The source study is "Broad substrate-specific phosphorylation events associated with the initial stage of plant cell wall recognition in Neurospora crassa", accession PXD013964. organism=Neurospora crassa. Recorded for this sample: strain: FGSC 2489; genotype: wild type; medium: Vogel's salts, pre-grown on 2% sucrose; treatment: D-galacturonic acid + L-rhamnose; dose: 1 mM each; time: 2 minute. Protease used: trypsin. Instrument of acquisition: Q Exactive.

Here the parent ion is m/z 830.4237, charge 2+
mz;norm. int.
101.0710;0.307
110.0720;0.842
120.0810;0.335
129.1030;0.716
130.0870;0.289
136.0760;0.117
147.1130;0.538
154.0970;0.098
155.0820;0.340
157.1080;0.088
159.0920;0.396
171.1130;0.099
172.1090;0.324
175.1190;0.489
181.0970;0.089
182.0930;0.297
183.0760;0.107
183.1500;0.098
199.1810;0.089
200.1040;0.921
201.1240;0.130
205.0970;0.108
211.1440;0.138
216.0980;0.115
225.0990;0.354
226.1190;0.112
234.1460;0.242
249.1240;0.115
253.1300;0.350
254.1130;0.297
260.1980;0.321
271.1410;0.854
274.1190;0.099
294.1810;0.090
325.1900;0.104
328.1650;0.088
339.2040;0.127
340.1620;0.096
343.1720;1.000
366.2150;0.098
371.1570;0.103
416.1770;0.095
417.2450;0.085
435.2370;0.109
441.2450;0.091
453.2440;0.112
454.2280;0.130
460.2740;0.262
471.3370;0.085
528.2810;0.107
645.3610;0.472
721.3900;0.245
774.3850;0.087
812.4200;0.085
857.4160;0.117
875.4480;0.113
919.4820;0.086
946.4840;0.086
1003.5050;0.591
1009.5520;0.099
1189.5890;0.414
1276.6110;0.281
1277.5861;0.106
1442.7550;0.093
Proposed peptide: QAALSWGATEGQAELK (near certain, 99%)
Mods: none | Precursor mass error: +3.9 ppm | Explained intensity: 56% | Cleavages seen: 11 of 15 | Organism: Neurospora crassa | Precursor neutral mass: 1658.833 Da | Stretches of unproven order: Q1-A2, T9-E10, G11-Q12, A13-E14
Fragment matches:
101.0710 a1
129.1030 y1-H2O
130.0870 y1-NH3
147.1130 y1
159.0920 immonium W
172.1090 a2
182.0930 b2-H2O
183.0760 b2-NH3
200.1040 b2
201.1240 internal-LS
253.1300 b3-H2O
254.1130 b3-NH3
260.1980 y2
271.1410 b3
274.1190 internal-SW
366.2150 b4-H2O
416.1770 internal-TEGQ
453.2440 b5-H2O
454.2280 b5-NH3
460.2740 y4
645.3610 y6
875.4480 y8
946.4840 y9
1003.5050 y10
1189.5890 y11
1276.6110 y12